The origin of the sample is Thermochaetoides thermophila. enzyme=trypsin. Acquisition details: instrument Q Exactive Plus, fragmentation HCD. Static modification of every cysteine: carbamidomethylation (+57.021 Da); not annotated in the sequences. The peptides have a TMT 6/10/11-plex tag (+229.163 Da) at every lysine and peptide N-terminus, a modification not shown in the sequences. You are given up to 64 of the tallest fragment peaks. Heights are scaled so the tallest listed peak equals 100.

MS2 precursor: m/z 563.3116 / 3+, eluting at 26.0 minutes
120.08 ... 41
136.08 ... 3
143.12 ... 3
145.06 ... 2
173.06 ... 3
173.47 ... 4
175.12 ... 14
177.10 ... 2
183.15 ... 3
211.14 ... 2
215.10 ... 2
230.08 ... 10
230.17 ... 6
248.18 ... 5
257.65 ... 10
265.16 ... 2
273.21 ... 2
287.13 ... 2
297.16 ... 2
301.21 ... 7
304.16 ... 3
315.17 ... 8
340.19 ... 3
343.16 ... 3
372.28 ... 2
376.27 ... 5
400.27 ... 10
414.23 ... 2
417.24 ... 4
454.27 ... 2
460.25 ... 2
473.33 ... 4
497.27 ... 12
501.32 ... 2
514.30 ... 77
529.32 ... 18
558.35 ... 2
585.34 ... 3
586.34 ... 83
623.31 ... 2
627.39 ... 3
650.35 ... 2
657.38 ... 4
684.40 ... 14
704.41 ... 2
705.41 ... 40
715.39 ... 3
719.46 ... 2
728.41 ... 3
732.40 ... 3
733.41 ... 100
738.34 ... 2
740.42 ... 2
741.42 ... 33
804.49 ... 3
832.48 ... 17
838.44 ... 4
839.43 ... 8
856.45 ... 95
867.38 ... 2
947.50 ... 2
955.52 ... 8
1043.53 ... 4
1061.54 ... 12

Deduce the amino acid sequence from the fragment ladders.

Charge 3+ and m/z 563.3116 put the neutral mass of the precursor at 1686.913 Da.

Reading the y ions from the C-terminus, with water plus a proton (19.018) as the start:
y1 175.12: +156.10 = R
y2 304.16: +129.04 = E
y3 417.24: +113.08 = L/I
y4 514.30: +97.06 = P
y5 627.39: +113.09 = L/I
y6 684.40: +57.01 = G
y7 741.42: +57.02 = G
y8 856.45: +115.03 = possibly D
y9 955.52: +99.07 = V
MH+ - last y ion: 732.40 = an unresolved gap

b ladder, starting at 1.007 for a proton, read from the N-terminus:
b1 301.21: +300.20 = A with the terminal +229.16
b2 400.27: +99.06 = V
b3 529.32: +129.05 = E
b4 586.34: +57.02 = G
b5 733.41: +147.07 = F
b6 832.48: +99.07 = V
b7 947.50: +115.02 = possibly D
b? 1061.54: +114.04 = possibly N, or G + G

The steps fix AVEGFV<115.02>GGLPLER, where a mass stands for residues that they leave open. Any L could be I.

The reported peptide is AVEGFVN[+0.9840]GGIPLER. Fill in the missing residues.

115.02 Da is N[+0.9840], whose residues add up to 115.027.
The whole peptide comes to 1686.914 Da, against 1686.913 measured.

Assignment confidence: confident
Peak labels:
| m/z | ion |
|---|---|
| 120.08 | imm F |
| 145.06 | internal-N[+0.9840]G-CO |
| 173.06 | internal-N[+0.9840]G |
| 175.12 | y1 |
| 183.15 | internal-IP-CO |
| 211.14 | internal-IP |
| 215.10 | internal-VN[+0.9840] |
| 230.08 | internal-N[+0.9840]GG |
| 230.17 | tag ion |
| 257.65 | y4²⁺ |
| 273.21 | a1 |
| 287.13 | y2-NH3 |
| 301.21 | b1 |
| 304.16 | y2 |
| 340.19 | internal-PLE |
| 343.16 | internal-N[+0.9840]GGI |
| 372.28 | a2 |
| 400.27 | b2 |
| 417.24 | y3 |
| 497.27 | y4-NH3 |
| 501.32 | a3 |
| 514.30 | y4 |
| 529.32 | b3 |
| 558.35 | a4 |
| 586.34 | b4 |
| 627.39 | y5 |
| 684.40 | y6 |
| 705.41 | a5 |
| 715.39 | b5-H2O |
| 733.41 | b5 |
| 741.42 | y7 |
| 832.48 | b6 |
| 838.44 | y8-H2O |
| 839.43 | y8-NH3 |
| 856.45 | y8 |
| 947.50 | b7 |
| 955.52 | y9 |
| 1043.53 | b9-H2O |
| 1061.54 | b9 |